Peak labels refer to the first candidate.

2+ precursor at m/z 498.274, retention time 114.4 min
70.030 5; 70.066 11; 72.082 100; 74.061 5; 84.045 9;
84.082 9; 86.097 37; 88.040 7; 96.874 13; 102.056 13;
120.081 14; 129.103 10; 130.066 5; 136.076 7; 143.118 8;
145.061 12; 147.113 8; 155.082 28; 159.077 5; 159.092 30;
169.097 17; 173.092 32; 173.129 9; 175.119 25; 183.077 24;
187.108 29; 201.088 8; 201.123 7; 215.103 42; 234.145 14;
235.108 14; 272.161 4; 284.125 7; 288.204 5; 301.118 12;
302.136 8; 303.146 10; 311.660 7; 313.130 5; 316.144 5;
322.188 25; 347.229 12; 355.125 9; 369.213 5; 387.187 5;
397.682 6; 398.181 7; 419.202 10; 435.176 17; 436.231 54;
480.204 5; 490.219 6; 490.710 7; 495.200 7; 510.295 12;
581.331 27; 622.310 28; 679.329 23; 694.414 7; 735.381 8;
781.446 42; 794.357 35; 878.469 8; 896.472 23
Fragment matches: 147.11 y1 +K | 234.15 y2 +S | 347.23 y3 +L | 510.30 y4 +Y | 581.33 y5 +A | 694.41 y6 +L | 781.45 y7 +S | 896.47 y8 +D | 215.10 b2 +VD | 302.14 b3 +S | 129.10 y1-H2O | 878.47 y8-H2O | 284.13 b3-H2O | 187.11 a2 | 272.16 internal SLA | 387.19 internal DSLA | 72.08 imm V | 84.08 imm K-NH3 | 86.10 imm L/I | 88.04 imm D | 136.08 imm Y
Hits:
1) VDSLAYLSK, 99%
Modified residues: none
Calculated mass: 994.5335 Da
Matched intensity: 42%
Bond coverage: 8 of 8
Neutral mass: 994.533 Da
Stretches of unproven order: none

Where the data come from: Sample details: organism: Synechococcus; treatment: cyanophage infection. Proteins were digested with trypsin. Run on Q Exactive, fragmented with HCD.